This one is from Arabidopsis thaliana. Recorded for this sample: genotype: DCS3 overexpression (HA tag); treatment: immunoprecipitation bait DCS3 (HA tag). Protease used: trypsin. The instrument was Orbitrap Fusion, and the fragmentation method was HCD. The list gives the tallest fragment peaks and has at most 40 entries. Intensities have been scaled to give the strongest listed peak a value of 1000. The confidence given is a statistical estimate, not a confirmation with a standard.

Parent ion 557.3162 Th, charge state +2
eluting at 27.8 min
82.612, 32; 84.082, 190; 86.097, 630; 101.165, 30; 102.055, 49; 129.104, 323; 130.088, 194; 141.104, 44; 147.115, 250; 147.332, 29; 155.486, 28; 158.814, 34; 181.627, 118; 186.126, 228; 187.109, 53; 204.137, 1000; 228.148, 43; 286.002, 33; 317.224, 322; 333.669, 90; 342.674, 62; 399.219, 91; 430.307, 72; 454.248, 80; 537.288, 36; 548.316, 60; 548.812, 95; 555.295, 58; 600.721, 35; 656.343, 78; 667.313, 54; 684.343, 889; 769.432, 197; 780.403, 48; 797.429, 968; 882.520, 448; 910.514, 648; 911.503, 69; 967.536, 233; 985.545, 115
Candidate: RAPETELIGK [firm]
Molecular formula: C48H84N14O16 | Explained intensity: 93% | Bond coverage: 7 of 9
Annotation: Imm-K-NH3 = 84.082; Imm-L/I = 86.097; Imm-E = 102.055; y(1)-H2O = 129.104; y(1)-NH3 = 130.088; y(1) = 147.115; y(2)-H2O = 186.126; y(2)-NH3 = 187.109; y(2) = 204.137; b(2) = 228.148; y(3) = 317.224; b(6)-H2O++ = 333.669; b(6)++ = 342.674; b(7)++ = 399.219; y(4) = 430.307; b(4) = 454.248; b(5)-H2O = 537.288; parent-H2O++ = 548.316; parent-NH3++ = 548.812; b(5) = 555.295; a(6) = 656.343; b(6)-NH3 = 667.313; b(6) = 684.343; a(7) = 769.432; b(7)-NH3 = 780.403; b(7) = 797.429; a(8) = 882.520; b(8) = 910.514; b(9) = 967.536